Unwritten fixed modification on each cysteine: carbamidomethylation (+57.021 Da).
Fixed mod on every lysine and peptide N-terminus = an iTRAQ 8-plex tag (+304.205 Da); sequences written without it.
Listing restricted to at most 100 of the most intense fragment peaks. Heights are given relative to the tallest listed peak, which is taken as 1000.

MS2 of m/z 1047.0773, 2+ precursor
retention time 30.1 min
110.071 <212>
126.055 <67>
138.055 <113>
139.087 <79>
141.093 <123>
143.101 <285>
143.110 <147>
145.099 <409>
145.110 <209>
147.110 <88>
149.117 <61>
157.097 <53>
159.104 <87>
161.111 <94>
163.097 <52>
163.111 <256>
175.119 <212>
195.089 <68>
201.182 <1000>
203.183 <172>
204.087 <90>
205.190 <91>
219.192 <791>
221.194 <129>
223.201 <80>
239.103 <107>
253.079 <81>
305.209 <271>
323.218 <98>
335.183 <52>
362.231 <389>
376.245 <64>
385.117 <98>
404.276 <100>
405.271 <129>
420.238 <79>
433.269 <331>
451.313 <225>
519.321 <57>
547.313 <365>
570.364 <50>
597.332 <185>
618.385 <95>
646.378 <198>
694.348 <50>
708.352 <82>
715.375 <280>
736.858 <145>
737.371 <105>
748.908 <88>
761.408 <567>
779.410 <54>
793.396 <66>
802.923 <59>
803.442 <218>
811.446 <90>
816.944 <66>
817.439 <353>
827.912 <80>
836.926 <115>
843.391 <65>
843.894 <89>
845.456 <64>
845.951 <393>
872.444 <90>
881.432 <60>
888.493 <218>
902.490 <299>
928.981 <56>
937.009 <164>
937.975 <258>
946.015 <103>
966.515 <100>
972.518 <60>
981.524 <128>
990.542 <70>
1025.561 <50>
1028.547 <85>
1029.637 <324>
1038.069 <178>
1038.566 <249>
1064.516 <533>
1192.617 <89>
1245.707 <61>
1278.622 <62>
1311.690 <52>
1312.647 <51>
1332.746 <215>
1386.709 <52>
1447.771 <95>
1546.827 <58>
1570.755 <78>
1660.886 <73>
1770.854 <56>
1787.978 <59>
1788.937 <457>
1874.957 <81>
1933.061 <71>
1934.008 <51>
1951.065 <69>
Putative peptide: GANVDSTDKHGISAL, probability 99%
Mods: only the fixed ones | Calculated monoisotopic mass: 2092.1374 Da | Measured neutral mass: 2092.140 Da | Termini: one end was not made by the enzyme
Fragment assignments:
597.332,y6
1029.637,y7
1245.707,y9
1332.746,y10
1447.771,y11
1546.827,y12
1660.886,y13
362.231,b1
433.269,b2
547.313,b3
646.378,b4
761.408,b5
1064.516,b8
748.908,b9++
817.439,b10++
845.951,b11++
902.490,b12++
946.015,b13++
981.524,b14++
715.375,y11-H2O++
937.009,b13-H2O++
972.518,b14-H2O++
405.271,a2
519.321,a3
618.385,a4
1038.069,precursor-H2O++
1038.566,precursor-NH3++
110.071,immonium H

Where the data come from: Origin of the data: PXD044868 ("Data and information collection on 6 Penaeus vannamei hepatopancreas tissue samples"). Source species: Penaeus vannamei. Cleaved with trypsin. The experiment used Q Exactive HF as its mass spectrometer.